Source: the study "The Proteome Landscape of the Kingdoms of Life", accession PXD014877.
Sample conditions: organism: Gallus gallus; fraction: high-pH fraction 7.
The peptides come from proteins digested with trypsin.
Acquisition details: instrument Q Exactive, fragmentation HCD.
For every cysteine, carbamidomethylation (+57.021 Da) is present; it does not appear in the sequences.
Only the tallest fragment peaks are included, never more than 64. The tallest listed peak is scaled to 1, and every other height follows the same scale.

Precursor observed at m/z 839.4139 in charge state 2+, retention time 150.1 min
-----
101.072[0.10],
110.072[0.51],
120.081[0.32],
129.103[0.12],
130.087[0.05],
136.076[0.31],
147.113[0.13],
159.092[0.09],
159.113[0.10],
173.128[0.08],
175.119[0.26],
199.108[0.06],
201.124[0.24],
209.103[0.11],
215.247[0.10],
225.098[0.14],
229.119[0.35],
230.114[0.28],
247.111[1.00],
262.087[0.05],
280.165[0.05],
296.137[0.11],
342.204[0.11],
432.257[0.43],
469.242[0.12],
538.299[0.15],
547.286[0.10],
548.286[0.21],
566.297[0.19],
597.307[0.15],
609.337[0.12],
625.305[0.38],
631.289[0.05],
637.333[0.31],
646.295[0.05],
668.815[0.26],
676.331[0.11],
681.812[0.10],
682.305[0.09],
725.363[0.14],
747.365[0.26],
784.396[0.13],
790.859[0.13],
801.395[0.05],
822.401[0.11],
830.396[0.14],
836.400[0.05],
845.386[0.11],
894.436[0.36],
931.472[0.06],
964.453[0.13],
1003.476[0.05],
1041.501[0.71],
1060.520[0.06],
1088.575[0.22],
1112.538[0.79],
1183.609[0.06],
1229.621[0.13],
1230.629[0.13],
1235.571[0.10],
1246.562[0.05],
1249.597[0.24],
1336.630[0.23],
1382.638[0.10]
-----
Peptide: DLLSHAFFAEDTGVR (prob. 0.99)
PTMs: none; Formula: C75H112N20O24; Monoisotopic mass: 1676.8158 Da; Cleavages seen: 11 of 14; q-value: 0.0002; Precursor neutral mass: 1676.813 Da
Peak identities: 110.07 immonium H | 120.08 immonium F | 175.12 y1+ | 201.12 a2+ | 209.10 internal HA | 225.10 internal SH | 229.12 b2+ | 296.14 internal SHA | 342.20 b3+ | 432.26 y4+ | 538.30 a5+ | 547.29 y5+ | 548.29 b5-H2O+ | 566.30 b5+ | 609.34 a6+ | 625.31 y11++ | 637.33 b6+ | 668.82 y12++ | 676.33 y6+ | 725.36 y13++ | 747.37 y7+ | 784.40 b7+ | 894.44 y8+ | 931.47 b8+ | 1041.50 y9+ | 1112.54 y10+ | 1246.56 b11+ | 1249.60 y11+ | 1336.63 y12+